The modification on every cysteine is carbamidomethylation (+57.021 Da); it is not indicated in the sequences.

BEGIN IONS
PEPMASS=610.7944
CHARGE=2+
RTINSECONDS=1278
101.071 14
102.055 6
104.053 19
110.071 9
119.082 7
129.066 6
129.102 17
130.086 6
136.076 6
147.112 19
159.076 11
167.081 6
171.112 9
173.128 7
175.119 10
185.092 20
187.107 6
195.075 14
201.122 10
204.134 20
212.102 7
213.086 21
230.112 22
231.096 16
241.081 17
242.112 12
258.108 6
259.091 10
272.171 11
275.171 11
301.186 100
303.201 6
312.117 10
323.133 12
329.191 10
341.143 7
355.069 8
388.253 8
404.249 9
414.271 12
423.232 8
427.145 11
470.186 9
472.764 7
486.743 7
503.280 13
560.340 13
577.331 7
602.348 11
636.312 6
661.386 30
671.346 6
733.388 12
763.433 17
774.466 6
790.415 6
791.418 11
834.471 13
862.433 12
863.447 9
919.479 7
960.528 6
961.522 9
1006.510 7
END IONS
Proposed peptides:
  ETQEMVDLAGK (prob. 99%)
Precursor mass error: -1.0 ppm
Explained intensity: 30%
Order not fixed by the main ion series: E1-T2
What each peak is: 101.07 is Imm-Q, 102.06 is a_1, 104.05 is Imm-M, 129.10 is y_1-H2O, 130.09 is y_1-NH3, 147.11 is y_1, 187.11 is y_2-NH3, 204.13 is y_2, 213.09 is b_2-H2O, 231.10 is b_2, 275.17 is y_3, 341.14 is b_3-H2O, 388.25 is y_4, 470.19 is b_4-H2O, 486.74 is y_9-H2O++, 503.28 is y_5, 602.35 is y_6, 733.39 is y_7, 862.43 is y_8
Probably co-isolated: GTTQASVYLPGK (2+, m/z 611.33): 159.08 is b_2, 301.19 is y_3, 414.27 is y_4, 577.33 is y_5, 763.43 is y_7, 834.47 is y_8

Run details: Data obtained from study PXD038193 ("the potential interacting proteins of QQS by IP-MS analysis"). In terms of species, the sample is from Arabidopsis thaliana. The peptides come from proteins digested with trypsin. Run on LTQ, fragmented with HCD.